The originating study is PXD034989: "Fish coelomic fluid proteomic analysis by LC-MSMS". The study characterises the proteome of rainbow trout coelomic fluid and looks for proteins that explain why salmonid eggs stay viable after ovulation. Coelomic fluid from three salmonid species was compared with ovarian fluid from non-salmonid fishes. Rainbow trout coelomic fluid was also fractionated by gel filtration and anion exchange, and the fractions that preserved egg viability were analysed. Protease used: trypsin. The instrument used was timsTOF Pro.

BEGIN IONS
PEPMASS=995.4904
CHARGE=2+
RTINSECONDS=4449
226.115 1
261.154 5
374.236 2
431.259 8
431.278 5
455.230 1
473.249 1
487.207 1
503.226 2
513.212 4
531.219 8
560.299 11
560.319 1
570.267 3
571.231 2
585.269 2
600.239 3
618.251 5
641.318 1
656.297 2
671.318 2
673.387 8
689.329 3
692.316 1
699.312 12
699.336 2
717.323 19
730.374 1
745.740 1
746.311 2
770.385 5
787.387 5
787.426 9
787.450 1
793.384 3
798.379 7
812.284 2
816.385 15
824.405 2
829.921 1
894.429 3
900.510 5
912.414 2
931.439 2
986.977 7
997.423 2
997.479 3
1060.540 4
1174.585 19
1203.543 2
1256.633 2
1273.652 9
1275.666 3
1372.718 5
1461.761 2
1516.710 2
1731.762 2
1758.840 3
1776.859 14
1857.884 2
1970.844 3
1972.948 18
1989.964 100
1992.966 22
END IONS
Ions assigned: 261.154 -> y(2)+, 374.236 -> y(3)+, 431.259 -> y(4)+, 560.299 -> y(5)+, 673.387 -> y(6)+, 787.426 -> y(7)+, 900.510 -> y(8)+, 1060.540 -> y(9)+, 1174.585 -> y(10)+, 1273.652 -> y(11)+, 1372.718 -> y(12)+, 730.374 -> y(13)++, 1776.859 -> y(16)+, 531.219 -> b(6)+, 618.251 -> b(7)+, 717.323 -> b(8)+, 816.385 -> b(9)+, 1203.543 -> b(12)+, 1256.633 -> y(11)-NH3+, 1758.840 -> y(16)-H2O+, 513.212 -> b(6)-H2O+, 600.239 -> b(7)-H2O+, 699.312 -> b(8)-H2O+, 798.379 -> b(9)-H2O+, 912.414 -> b(10)-H2O+, 503.226 -> a(6)+, 689.329 -> a(8)+, 986.977 -> p-NH3++, 1989.964 -> p+
Best match: GGVMGESVVNC[Carbamidomethyl]LNLEGINK
Confidence in the match: 0.99
Not ruled out: -
Elemental formula: C82H140N24O29S2
Theoretical neutral mass: 1988.9659 Da
Share of listed intensity explained: 72%
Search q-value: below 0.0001
Residues whose order the peaks leave open: G1-V3, M4-E6, N18-K19